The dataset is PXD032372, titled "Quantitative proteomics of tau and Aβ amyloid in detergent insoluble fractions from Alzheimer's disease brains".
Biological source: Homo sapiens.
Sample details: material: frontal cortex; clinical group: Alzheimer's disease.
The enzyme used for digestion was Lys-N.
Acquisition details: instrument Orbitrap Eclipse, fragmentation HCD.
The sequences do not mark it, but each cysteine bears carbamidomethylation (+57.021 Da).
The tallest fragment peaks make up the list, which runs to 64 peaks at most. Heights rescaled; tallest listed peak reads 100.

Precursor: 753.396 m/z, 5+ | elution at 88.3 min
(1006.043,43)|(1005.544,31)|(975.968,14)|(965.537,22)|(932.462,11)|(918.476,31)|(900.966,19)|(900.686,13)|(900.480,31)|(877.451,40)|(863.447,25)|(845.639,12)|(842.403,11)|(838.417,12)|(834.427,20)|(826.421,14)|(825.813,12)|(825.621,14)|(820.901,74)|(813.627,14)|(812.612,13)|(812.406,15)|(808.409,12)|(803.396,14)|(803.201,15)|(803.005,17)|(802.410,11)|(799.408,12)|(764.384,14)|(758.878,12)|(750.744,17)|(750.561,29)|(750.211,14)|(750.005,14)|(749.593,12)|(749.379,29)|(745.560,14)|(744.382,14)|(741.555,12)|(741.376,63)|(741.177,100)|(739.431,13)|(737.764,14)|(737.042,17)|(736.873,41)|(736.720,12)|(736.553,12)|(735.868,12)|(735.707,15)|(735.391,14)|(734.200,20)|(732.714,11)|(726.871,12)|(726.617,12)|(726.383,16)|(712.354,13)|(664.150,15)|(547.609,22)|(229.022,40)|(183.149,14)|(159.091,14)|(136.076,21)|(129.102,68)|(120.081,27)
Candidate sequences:
1. KKSCHTGLGRSAGWNIPIGLLYCDLPEPRKPLE: possible, 60%
2. none of these: possible, 40%
Identified fragments: 129.102 -> b_2++; 136.076 -> imm(Y); 159.091 -> imm(W); 547.609 -> b_15+++; 750.005 -> parent-NH3^5; 750.211 -> parent-NH3^5 isotope; 758.878 -> y_12++; 812.406 -> b_15-NH3++; 820.901 -> b_15++; 863.447 -> y_14-NH3++; 877.451 -> b_16++; 900.480 -> y_15++; 965.537 -> y_8+; 1005.544 -> y_17++; 1006.043 -> y_17++ isotope